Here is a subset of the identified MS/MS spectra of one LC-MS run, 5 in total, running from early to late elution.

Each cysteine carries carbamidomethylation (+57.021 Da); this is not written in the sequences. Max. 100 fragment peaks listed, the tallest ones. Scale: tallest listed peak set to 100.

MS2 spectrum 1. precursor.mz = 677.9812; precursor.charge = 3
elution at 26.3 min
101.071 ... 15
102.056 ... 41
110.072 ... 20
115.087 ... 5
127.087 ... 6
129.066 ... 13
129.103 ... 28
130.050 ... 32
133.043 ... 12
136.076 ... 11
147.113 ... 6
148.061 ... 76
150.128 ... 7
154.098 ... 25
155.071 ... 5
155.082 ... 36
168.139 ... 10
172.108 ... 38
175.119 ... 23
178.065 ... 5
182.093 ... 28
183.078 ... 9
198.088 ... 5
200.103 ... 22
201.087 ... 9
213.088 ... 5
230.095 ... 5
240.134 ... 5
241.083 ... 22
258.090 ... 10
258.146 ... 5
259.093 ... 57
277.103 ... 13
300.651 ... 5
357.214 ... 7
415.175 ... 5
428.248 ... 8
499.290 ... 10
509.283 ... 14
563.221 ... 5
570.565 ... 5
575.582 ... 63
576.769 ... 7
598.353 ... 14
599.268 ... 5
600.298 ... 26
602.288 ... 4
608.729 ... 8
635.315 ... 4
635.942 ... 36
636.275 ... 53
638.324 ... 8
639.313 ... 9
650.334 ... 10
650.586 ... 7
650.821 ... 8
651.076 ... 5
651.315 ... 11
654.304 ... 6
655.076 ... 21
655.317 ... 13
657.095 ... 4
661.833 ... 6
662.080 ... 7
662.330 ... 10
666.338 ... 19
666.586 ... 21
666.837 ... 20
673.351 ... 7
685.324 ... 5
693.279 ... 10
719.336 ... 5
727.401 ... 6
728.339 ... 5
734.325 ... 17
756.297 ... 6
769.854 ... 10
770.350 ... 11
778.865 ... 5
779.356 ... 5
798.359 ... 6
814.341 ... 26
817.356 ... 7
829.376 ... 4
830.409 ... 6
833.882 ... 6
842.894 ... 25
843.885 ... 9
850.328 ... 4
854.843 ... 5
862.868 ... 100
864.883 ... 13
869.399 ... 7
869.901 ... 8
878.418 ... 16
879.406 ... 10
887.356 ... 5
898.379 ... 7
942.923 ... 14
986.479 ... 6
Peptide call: KEVAAVEGSDTGSHSTAGAEE, high, 99%
Mods: none; Molecular formula: C81H130N24O37; Precursor neutral mass: 2030.922 Da
Fragment matches: imm(E) = 102.056, imm(H) = 110.072, y1-18 = 130.050, y1 = 148.061, int(AGA) = 200.103, b2-18 = 240.134, b2 = 258.146, y2-18 = 259.093, y2 = 277.103, b3 = 357.214, b4 = 428.248, b5 = 499.290, b6 = 598.353, b15-18(2+) = 719.336, b7 = 727.401, b15(2+) = 728.339, b16-18(2+) = 769.854, b16-17(2+) = 770.350, b16(2+) = 778.865, b18-18(2+) = 833.882, b18(2+) = 842.894, b19-18(2+) = 869.399, b19-17(2+) = 869.901, b19(2+) = 878.418, b20(2+) = 942.923, b10 = 986.479

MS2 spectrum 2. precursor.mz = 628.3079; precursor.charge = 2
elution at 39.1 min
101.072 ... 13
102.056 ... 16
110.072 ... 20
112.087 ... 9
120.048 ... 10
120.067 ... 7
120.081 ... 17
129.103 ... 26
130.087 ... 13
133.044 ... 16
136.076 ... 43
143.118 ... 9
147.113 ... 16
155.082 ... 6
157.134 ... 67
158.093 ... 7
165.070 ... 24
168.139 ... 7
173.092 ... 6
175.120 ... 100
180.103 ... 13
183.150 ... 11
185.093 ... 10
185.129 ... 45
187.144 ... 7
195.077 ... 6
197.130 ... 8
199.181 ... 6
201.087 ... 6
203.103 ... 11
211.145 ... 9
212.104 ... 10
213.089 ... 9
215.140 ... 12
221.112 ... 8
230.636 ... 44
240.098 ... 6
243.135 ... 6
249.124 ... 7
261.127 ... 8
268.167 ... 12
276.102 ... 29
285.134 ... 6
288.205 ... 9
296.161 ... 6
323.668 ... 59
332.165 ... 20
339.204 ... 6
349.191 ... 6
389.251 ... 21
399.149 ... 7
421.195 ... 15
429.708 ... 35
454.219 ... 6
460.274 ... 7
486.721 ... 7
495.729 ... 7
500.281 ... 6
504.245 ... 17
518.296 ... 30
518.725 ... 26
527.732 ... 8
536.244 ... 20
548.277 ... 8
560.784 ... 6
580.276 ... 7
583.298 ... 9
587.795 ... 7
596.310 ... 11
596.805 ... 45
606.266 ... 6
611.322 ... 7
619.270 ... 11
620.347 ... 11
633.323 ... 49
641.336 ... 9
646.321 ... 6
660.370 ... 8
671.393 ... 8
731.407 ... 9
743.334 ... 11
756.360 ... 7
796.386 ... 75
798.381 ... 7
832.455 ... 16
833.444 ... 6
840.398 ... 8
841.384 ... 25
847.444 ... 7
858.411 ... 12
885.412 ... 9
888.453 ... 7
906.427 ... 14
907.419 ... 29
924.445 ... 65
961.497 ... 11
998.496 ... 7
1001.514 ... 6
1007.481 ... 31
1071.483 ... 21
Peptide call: ALM[+15.9949]QYDETLR, high, 99%
Mods: oxidation on M3; Molecular formula: C53H86N14O19S; Precursor neutral mass: 1254.601 Da
Fragment matches: imm(Q) = 101.072, imm(E) = 102.056, imm(R-17) = 112.087, imm(Y) = 136.076, a2 = 157.134, y1-17 = 158.093, y1 = 175.120, b2 = 185.129, b3-64 = 268.167, y2 = 288.205, b3 = 332.165, y3 = 389.251, y4-18 = 500.281, y8-64(2+) = 504.245, y4 = 518.296, y8-17(2+) = 527.732, y8(2+) = 536.244, prec-64(2+) = 596.310, b5-17 = 606.266, y5 = 633.323, y6 = 796.386, y7-18 = 906.427, y7-17 = 907.419, y7 = 924.445, y8-64 = 1007.481, y8 = 1071.483

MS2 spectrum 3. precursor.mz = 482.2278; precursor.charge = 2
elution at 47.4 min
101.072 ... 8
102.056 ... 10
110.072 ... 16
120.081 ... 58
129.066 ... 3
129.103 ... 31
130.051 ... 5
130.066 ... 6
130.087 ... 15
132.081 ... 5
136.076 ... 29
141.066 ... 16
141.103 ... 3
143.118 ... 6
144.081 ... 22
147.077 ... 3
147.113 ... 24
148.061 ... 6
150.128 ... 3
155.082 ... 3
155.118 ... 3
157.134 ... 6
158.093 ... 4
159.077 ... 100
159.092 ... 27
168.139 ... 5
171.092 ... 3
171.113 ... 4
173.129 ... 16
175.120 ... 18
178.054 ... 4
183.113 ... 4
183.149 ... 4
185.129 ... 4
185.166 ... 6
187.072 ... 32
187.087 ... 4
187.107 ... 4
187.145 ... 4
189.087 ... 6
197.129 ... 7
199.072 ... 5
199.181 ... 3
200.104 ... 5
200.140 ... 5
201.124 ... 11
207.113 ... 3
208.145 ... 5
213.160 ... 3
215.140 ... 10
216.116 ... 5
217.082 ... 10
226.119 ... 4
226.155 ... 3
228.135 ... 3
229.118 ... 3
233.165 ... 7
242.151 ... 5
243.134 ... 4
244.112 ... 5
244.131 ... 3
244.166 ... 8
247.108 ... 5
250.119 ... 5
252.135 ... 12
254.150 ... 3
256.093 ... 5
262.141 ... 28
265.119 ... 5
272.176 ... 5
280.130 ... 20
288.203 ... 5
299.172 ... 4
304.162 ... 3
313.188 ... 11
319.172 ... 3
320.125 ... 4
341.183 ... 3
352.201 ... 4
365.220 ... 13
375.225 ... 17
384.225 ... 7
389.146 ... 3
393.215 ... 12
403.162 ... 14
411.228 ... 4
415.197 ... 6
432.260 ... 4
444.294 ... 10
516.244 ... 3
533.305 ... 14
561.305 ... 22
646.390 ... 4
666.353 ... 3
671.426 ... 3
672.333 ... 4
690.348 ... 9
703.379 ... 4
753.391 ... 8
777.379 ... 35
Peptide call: DASEWLDK, high, 99%
Mods: none; Molecular formula: C42H62N10O16; Precursor neutral mass: 962.441 Da
Fragment matches: imm(E) = 102.056, y1-18 = 129.103, y1-17 = 130.087, y1 = 147.113, a2 = 159.077, imm(W) = 159.092, b2 = 187.072, y2-18 = 244.131, b3-18 = 256.093, y2 = 262.141, y3 = 375.225, int(SEW) = 403.162, int(WLD) = 415.197, int(SEWL) = 516.244, y4 = 561.305, y5-18 = 672.333, y5 = 690.348, y6 = 777.379

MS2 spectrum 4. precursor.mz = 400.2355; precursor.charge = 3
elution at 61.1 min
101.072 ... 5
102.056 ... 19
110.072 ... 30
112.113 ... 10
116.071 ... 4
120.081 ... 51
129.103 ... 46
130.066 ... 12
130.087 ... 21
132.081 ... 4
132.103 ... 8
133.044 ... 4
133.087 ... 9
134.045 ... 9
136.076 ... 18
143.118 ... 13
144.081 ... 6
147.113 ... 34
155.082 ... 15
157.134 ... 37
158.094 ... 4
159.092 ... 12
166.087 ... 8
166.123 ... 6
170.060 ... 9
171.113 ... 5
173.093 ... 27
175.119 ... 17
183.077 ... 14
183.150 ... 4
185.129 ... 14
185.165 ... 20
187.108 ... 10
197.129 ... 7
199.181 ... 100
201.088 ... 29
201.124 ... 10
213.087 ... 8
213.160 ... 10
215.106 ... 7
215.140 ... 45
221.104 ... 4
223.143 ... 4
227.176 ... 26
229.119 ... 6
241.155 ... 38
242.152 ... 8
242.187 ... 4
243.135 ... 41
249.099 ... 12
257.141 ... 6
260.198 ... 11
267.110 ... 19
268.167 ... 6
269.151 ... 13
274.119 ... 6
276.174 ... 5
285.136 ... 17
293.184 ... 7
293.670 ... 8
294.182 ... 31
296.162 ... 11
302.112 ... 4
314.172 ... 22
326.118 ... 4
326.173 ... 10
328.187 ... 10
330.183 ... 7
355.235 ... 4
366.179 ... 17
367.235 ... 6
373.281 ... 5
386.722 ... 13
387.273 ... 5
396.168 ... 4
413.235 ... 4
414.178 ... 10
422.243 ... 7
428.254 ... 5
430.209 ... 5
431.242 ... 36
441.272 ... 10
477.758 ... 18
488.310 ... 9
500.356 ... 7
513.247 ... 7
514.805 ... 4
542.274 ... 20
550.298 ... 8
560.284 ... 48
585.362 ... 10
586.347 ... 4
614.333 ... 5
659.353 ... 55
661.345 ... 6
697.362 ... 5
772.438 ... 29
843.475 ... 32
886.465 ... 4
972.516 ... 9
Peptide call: ALKDWPDLLK, fairly high, 90%
Mods: none; Molecular formula: C57H91N13O15; Precursor neutral mass: 1197.685 Da
Fragment matches: y1-18 = 129.103, y1-17 = 130.087, y1 = 147.113, a2 = 157.134, imm(W) = 159.092, b2 = 185.129, y2-18 = 242.187, y2 = 260.198, y5(2+) = 293.184, y7(3+) = 296.162, y3 = 373.281, b4 = 428.254, y4 = 488.310, y5 = 585.362, b5 = 614.333, y7 = 886.465

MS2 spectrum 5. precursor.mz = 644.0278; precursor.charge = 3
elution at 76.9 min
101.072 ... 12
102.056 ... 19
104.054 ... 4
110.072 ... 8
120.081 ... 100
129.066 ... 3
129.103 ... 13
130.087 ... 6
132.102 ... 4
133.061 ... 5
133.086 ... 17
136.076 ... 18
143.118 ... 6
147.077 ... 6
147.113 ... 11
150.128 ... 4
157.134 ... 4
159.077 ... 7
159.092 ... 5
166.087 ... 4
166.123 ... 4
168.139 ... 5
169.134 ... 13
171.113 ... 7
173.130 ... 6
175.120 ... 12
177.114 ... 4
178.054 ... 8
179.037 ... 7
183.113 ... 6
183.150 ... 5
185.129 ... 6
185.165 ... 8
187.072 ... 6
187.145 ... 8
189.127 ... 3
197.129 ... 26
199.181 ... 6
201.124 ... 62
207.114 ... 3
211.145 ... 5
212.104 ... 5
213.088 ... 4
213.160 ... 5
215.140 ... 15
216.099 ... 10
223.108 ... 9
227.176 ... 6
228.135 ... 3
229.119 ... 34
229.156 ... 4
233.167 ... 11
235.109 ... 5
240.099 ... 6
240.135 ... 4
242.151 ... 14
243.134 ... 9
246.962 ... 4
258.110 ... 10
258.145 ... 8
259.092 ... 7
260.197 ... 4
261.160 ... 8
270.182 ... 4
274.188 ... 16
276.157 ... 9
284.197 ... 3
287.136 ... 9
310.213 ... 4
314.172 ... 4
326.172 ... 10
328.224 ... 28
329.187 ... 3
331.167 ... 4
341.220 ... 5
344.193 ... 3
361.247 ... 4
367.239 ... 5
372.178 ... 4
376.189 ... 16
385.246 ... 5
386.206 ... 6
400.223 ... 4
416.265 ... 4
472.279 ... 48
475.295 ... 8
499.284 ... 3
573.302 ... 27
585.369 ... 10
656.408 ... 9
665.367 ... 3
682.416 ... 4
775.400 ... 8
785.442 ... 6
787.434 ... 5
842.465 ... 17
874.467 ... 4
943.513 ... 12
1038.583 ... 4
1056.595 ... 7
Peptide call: DLFISQAVLTGEALPVEK, high, 99%
Mods: none; Molecular formula: C88H144N20O28; Precursor neutral mass: 1929.062 Da
Fragment matches: imm(Q) = 101.072, imm(E) = 102.056, imm(F) = 120.081, y1-18 = 129.103, y1-17 = 130.087, y1 = 147.113, a2 = 201.124, b2 = 229.119, int(GEA-18) = 240.099, int(GEA) = 258.110, y2-18 = 258.145, y2 = 276.157, int(AVL) = 284.197, int(SQA) = 287.136, int(LPV) = 310.213, int(EAL) = 314.172, int(PVE) = 326.172, b3 = 376.189, int(AVLT) = 385.246, int(SQAV) = 386.206, int(ISQA) = 400.223, y4 = 472.279, b7 = 775.400, y7 = 785.442, y8 = 842.465, b8 = 874.467, y9 = 943.513, y10-18 = 1038.583, y10 = 1056.595

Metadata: Enzyme: trypsin. MS2 spectra: HCD, acquired on Q Exactive.